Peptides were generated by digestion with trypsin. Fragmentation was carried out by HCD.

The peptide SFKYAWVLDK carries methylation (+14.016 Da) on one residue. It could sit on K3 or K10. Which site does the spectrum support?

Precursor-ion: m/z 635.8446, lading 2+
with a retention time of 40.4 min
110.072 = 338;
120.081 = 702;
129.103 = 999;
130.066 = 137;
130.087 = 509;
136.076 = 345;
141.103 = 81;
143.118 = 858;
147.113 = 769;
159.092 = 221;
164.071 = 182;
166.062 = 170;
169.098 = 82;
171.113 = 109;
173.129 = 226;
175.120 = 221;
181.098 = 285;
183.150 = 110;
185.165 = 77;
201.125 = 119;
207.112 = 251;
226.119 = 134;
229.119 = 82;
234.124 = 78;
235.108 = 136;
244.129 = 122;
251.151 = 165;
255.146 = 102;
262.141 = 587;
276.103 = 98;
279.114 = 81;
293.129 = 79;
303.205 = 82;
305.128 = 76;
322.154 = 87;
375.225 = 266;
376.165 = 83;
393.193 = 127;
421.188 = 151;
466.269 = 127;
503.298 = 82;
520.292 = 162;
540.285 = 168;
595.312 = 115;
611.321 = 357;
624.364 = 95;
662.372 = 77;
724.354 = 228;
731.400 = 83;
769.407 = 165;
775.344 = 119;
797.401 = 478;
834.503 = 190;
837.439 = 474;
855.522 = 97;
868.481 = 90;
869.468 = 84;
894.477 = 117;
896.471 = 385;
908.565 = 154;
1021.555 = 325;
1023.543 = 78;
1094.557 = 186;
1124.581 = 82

Assigned site K3: SFK(+14.02)YAWVLDK. The site that agrees with y(1) at 147.113, y(2) at 262.141 and b(6) at 797.401 is K3 and not K10.

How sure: 0.90
Peak labels: y(1) 147.113, y(2) 262.141, y(3) 375.225, y(7) 894.477, b(2) 235.108, b(4) 540.285, b(5) 611.321, b(6) 797.401, b(7) 896.471, b(9) 1124.581, y(1)-H2O 129.103, y(1)-NH3 130.087, y(2)-H2O 244.129, a(2) 207.112, a(6) 769.407, a(7) 868.481, int(LD-CO) 201.125, int(LD) 229.119, int(YAW) 421.188, Imm-F 120.081, Imm-Y 136.076, Imm-W 159.092